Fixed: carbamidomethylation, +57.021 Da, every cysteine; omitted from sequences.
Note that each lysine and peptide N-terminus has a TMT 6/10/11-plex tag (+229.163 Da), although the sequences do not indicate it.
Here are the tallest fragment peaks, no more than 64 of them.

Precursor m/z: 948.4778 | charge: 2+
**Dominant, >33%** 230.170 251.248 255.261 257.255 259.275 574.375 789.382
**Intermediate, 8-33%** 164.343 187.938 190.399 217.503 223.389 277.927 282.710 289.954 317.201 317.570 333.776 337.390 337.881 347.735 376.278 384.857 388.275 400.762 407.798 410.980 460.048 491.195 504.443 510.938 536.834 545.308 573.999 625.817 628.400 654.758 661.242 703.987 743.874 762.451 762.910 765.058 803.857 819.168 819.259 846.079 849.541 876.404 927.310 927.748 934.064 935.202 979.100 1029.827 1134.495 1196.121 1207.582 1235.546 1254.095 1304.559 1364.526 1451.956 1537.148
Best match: SVEEDSEETSPTK (0.99)
Precursor mass error: -0.1 ppm
Matched intensity: 23%
Cleavages seen: 8 of 12
Order not shown by the fragments: V2-E3, E4-D5, P11-T12
What each peak is: [(376.278, "y1"), (574.375, "y3"), (762.451, "y5"), (317.201, "b1"), (545.308, "b3"), (789.382, "b5"), (876.404, "b6"), (1134.495, "b8"), (1235.546, "b9"), (1304.559, "b10-H2O"), (388.275, "a2"), (230.170, "intact tag")]

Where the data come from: The sample analysed here came from Mytilus galloprovincialis. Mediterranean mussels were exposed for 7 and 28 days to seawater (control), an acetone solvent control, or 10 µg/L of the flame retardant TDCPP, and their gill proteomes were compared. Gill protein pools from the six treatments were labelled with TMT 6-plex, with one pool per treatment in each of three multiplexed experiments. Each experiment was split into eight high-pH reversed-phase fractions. Recorded for this sample: run type: fraction series; material: gills; mixed conditions: control, solvent control (acetone) and TDCPP 10 µg/L at 7 and 28 days; extract: high pH reversed-phase peptide fraction; fraction: fraction 1. The digest was prepared with trypsin. The mass spectrometer used for acquisition was LTQ Orbitrap Elite.